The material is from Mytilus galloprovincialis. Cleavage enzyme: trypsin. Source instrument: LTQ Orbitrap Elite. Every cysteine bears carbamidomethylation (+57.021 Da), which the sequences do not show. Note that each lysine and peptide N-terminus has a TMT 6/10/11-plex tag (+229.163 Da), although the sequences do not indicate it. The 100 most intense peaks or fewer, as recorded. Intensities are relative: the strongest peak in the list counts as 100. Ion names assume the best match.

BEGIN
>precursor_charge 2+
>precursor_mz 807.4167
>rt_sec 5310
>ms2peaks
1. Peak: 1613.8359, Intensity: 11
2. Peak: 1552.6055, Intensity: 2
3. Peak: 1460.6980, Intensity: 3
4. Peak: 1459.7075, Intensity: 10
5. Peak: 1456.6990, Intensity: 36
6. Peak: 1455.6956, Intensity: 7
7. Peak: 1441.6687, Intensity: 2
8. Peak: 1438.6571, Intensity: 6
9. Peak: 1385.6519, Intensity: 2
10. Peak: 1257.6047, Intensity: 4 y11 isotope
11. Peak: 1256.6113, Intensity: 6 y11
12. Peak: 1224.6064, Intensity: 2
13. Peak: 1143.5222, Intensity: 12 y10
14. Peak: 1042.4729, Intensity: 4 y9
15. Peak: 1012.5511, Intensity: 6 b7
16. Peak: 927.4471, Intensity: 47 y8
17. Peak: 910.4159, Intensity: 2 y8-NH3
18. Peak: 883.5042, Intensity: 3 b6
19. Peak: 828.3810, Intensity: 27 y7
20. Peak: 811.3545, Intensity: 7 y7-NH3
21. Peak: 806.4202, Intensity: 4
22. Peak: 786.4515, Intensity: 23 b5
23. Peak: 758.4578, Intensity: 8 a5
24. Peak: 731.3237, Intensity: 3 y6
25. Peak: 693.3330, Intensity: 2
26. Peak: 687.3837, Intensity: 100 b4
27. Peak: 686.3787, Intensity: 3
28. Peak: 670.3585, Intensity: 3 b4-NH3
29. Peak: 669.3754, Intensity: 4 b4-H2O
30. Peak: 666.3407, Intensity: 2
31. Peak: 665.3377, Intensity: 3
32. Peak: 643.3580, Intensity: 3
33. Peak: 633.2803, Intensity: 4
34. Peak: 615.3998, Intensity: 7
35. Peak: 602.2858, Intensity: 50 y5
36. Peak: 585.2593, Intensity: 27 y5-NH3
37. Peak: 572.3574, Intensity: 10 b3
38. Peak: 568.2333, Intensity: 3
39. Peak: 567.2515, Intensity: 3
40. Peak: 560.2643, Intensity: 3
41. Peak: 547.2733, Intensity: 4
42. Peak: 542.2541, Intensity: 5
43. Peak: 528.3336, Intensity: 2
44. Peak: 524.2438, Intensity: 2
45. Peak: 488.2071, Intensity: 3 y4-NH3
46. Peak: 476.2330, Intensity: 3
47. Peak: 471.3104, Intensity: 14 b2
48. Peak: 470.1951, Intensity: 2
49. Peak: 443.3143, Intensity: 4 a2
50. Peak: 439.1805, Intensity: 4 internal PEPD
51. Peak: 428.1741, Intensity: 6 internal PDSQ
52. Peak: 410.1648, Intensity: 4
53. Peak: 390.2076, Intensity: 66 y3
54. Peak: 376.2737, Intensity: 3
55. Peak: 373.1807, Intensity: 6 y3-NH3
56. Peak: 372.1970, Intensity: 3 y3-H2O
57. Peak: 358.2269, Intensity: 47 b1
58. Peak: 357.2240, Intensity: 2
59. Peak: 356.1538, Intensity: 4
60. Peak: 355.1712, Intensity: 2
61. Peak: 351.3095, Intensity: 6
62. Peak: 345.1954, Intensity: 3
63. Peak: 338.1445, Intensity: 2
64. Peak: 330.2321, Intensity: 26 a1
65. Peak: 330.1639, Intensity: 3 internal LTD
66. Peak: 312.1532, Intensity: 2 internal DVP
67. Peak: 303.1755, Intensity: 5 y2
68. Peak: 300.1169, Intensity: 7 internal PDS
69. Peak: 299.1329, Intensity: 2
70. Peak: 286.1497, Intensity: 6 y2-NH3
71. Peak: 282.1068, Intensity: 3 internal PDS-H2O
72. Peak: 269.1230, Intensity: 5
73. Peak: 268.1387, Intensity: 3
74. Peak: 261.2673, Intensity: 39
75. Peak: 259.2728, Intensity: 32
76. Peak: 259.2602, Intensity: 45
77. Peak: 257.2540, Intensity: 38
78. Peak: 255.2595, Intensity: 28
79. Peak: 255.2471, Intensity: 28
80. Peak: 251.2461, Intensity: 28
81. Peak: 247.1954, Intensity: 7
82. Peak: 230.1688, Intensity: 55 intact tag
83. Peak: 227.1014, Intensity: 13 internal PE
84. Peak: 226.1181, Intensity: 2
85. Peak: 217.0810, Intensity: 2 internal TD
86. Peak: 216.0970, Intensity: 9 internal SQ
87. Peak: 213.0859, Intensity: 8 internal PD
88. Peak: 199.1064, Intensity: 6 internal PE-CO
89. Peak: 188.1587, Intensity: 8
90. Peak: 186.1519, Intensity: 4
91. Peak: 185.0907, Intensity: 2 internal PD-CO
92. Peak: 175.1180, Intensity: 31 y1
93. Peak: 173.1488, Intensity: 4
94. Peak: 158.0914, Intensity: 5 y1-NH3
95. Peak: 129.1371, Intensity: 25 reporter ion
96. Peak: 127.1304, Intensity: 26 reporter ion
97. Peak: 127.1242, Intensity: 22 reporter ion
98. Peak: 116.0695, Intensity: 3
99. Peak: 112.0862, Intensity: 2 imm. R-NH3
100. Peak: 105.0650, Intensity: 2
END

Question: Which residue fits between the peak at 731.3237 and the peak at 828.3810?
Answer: Peak-to-peak difference 97.0573; matches proline (P), residue mass 97.0528.

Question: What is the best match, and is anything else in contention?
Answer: QLTDVPEPDSQR (high)

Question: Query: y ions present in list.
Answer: y1, y2, y3, y5, y6, y7, y8, y9, y10 and y11.

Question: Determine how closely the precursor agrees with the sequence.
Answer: The m/z calculates to 807.4203, so the error is -4.4 ppm.